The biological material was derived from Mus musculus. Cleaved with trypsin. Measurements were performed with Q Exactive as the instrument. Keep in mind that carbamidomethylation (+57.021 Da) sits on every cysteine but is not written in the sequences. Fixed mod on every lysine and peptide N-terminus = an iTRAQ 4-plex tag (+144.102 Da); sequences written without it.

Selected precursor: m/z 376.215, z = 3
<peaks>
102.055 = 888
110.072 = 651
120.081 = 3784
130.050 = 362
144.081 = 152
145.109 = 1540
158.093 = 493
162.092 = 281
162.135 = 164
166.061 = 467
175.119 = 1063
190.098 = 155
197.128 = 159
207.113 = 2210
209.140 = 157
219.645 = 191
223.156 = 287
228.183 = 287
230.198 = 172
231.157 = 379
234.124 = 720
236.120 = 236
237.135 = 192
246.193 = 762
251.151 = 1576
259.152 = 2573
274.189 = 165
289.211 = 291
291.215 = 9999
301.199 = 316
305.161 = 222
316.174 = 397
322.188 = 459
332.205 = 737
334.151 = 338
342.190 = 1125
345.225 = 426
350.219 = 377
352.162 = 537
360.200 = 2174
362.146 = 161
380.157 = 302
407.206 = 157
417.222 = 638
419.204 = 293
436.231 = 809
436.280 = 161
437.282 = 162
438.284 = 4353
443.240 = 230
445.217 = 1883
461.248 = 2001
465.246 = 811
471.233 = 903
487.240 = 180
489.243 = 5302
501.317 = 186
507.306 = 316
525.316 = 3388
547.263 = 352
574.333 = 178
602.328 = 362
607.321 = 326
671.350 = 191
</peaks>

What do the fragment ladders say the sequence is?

Neutral precursor mass: 1125.623 Da, from m/z 376.215 at charge 3+.

y ions: C-terminus first, starting mass water plus a proton (19.018):
y1 291.215: +272.197 = K(+144.10)
y2 438.284: +147.069 = F
y3 525.316: +87.032 = S
The gap from the last y ion to the whole peptide (MH+) is 601.31, which corresponds to an unassigned stretch

Series: b; read from: N-terminus; start: a proton (1.007):
b1 259.152: +258.145 = N with the terminal +144.10
b2 360.200: +101.048 = T
b3 489.243: +129.043 = E
b4 602.328: +113.085 = L/I
Taking water and the last b ion from MH+ leaves 506.29 = an unassigned stretch

NTEISFK matches; calculated mass 1125.627 Da. The mass differences alone cannot distinguish L from I.

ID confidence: 99%
What each peak is: y1 (291.215), y2 (438.284), y2++ (219.645), y3 (525.316), b1 (259.152), b2 (360.200), b3 (489.243), b4 (602.328), y1-NH3 (274.189), y3-H2O (507.306), b2-H2O (342.190), b3-H2O (471.233), b5-H2O (671.350), a1 (231.157), a2 (332.205), a3 (461.248), a4 (574.333), imm(E) (102.055), imm(F) (120.081), cleaved tag (145.109)